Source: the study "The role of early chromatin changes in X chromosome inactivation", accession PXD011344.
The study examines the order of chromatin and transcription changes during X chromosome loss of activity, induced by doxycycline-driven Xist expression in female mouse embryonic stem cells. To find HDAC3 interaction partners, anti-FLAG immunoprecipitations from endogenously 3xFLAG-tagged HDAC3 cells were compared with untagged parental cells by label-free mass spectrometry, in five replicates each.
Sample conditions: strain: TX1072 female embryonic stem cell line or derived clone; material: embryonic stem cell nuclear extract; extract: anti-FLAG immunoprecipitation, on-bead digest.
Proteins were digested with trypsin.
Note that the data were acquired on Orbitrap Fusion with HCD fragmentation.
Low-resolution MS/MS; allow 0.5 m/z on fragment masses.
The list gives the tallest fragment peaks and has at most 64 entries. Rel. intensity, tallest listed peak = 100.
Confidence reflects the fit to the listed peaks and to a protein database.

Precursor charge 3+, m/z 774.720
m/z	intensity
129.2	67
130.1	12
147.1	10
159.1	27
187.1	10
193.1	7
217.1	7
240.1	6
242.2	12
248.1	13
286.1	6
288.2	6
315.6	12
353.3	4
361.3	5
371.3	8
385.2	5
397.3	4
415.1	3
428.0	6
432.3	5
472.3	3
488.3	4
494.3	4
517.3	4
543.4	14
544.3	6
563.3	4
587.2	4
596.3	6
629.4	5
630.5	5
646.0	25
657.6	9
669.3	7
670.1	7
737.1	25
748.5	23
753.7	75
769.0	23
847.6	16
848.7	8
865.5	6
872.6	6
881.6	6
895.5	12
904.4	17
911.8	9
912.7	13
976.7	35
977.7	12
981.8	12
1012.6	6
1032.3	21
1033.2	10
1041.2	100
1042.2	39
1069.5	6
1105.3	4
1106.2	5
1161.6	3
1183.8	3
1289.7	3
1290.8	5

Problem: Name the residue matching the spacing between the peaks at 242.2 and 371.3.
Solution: gap=129.1; residue=glutamate (E); residue mass=129.0

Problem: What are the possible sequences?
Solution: LKEEELQDYQRAEEEALTK
Confidence: 99%

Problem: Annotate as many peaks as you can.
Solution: y1-18 129.2, y1 147.1, b2 242.2, y2 248.1, b5^2+ 315.6, b3-18 353.3, y3 361.3, b3 371.3, y4-17 415.1, y4 432.3, y5-18 543.4, b5 629.4, y11^2+ 669.3, y18^3+ 737.1, p-18^3+ 769.0, y14^2+ 847.6, b14^2+ 881.6, y15^2+ 911.8, y16^2+ 976.7, b16^2+ 981.8, y17-18^2+ or y17-17^2+ 1032.3, y17^2+ 1041.2, y18^2+ 1105.3